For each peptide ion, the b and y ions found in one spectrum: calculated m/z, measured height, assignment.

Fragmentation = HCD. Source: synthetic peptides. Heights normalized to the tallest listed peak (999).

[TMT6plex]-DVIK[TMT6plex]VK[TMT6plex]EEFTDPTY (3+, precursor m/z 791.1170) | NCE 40
182.081	307	y1
283.129	538	y2
345.197	999	b1
380.182	384	y3
444.266	461	b2
457.807	256	b4++
507.342	103	b5++
557.350	333	b3
685.971	103	b6++
750.492	154	b7++
815.013	256	b8++
888.547	103	b9++
914.608	205	b4
939.071	77	b10++
996.585	512	b11++
1013.676	103	b5

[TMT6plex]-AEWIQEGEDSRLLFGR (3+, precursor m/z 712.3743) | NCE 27
175.119	70	y1
232.140	30	y2
301.207	30	b1
379.209	40	y3
381.243	20	y6++
424.759	999	y7++
430.250	80	b2
482.272	90	y8++
492.293	20	y4
575.304	250	y10++
605.377	40	y5
616.329	90	b3
729.413	90	b4
760.397	20	y13++
765.873	30	b11++
857.472	40	b5
878.957	30	b13++
917.958	30	y15++
952.491	30	b14++
1172.578	20	b8
1287.605	110	b9

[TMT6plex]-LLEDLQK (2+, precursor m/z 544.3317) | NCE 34
147.113	210	y1
275.171	60	y2
343.254	60	b1
388.255	100	y3
456.338	80	b2
503.282	20	y4
585.381	130	b3
700.408	999	b4
813.492	350	b5
941.551	130	b6

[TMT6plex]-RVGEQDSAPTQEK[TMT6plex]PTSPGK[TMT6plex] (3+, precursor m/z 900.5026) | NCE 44
376.276	360	y1
386.271	300	b1
433.297	150	y2
457.748	210	b6++
485.340	30	b2
501.264	60	b7++
530.350	999	y3
536.783	50	b8++
542.361	30	b3
585.309	30	b9++
586.874	50	y7++
617.382	370	y4
635.833	20	b10++
671.404	270	b4
718.430	120	y5
799.462	130	b5
814.475	70	y11++
815.482	549	y6
914.489	989	b6
943.013	60	b13++
1001.521	90	b7
1072.558	120	b8
1270.659	50	b10
1398.718	50	b11
1527.760	160	b12

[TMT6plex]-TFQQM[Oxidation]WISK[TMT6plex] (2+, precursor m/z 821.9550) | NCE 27
331.218	433	b1
376.276	999	y1
463.308	999	y2
478.286	433	b2
576.392	500	y3
606.345	433	b3
734.403	466	b4
762.471	466	y4
881.439	266	b5
909.507	133	y5
1067.518	200	b6
1180.602	266	b7
1267.634	166	b8
1312.692	200	y8

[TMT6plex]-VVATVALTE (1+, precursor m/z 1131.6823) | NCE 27
329.239	110	b1
428.307	180	b2
499.344	220	b3
600.392	370	b4
699.460	679	b5
770.497	999	b6
803.451	10	y8
883.581	979	b7
984.629	519	b8

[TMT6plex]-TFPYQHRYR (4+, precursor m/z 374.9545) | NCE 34
175.119	579	y1
211.119	10	y4+++
316.175	120	y4++
331.218	999	b1
338.182	120	y2
340.510	30	y7+++
380.204	150	y5++
461.736	539	y6++
478.286	470	b2
494.283	20	y3
510.262	410	y7++
631.342	30	y4
759.401	20	y5
922.464	30	y6

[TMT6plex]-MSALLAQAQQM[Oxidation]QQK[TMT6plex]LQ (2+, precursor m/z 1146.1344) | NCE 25
632.364	250	b4
745.448	500	b5
816.485	375	b6
944.544	250	b7
1015.581	250	b8
1016.558	500	b14++
1073.100	999	b15++
1347.725	125	y9
1546.821	125	y11